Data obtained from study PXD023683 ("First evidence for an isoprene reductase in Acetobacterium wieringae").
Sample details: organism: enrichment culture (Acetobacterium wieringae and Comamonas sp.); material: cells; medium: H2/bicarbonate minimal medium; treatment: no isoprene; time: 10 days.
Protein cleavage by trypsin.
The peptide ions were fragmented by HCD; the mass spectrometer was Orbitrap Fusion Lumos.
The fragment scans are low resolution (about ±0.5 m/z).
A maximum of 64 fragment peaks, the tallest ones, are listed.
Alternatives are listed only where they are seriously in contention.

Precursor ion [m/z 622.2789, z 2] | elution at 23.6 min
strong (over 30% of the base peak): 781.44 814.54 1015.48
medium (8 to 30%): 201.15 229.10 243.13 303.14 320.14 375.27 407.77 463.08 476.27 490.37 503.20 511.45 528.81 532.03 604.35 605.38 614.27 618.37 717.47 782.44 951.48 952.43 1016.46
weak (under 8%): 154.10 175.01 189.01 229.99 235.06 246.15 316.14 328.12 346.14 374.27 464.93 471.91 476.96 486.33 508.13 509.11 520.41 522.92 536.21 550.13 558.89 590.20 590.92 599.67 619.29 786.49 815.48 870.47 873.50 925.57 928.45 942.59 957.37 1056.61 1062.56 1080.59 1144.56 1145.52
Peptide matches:
- VESM[+15.9949]YDEQVK	0.99
Molecular formula: C52H82N12O21S
Calculated mass: 1242.5438 Da
Mass error: -0.5 ppm
Bonds covered: 8 of 9
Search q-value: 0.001
Precursor neutral mass: 1242.543 Da
Labelled peaks: 201.15 (a2), 229.10 (b2), 246.15 (y2), 316.14 (b3), 374.27 (y3), 463.08 (b4), 464.93 (y7++), 486.33 (y4-NH3), 503.20 (y4), 618.37 (y5), 619.29 (y5 M+1), 781.44 (y6), 782.44 (y6 M+1), 870.47 (b7), 928.45 (y7), 1015.48 (y8), 1016.46 (y8 M+1), 1144.56 (y9), 1145.52 (y9 M+1)